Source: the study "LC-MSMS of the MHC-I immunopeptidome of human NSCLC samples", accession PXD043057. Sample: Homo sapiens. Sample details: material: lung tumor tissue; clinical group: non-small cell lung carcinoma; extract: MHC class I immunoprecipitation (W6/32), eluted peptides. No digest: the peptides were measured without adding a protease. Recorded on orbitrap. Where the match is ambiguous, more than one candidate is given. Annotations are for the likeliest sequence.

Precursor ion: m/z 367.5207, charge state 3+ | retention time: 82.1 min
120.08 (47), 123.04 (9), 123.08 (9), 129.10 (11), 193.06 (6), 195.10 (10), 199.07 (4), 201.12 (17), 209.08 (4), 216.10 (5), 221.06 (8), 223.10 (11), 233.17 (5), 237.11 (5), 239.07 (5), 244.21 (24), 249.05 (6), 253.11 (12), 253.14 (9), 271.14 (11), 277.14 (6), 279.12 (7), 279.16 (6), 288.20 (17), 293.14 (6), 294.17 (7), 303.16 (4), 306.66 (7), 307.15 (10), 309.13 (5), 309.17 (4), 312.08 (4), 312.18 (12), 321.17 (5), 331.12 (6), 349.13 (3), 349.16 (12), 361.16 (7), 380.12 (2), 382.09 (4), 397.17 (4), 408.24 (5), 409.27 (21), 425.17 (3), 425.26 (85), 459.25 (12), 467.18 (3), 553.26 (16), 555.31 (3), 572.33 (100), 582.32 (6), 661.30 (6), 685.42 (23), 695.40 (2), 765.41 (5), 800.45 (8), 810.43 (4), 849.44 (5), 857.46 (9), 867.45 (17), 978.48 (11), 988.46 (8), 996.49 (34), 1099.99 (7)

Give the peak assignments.
572.33 y4, 425.26 y3, 120.08 immonium F, 685.42 y5, 288.20 y2, 857.46 y7, 800.45 y6, 294.17 internal HR, 216.10 a2, 408.24 y3-NH3, 555.31 y4-NH3

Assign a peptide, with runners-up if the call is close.
NEGDLFHRL (0.99)

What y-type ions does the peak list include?
y2, y3, y4, y5, y6 and y7.

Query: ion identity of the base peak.
m/z 572.33 is labelled y4, which refers to the last 4 residues (FHRL), charge 1+.

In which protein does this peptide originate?
Dedicator of cytokinesis protein 4 (DOCK4, Q8N1I0), residues 107 to 115.

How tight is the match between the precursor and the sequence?
Expected m/z 367.5210; deviation -0.7 ppm.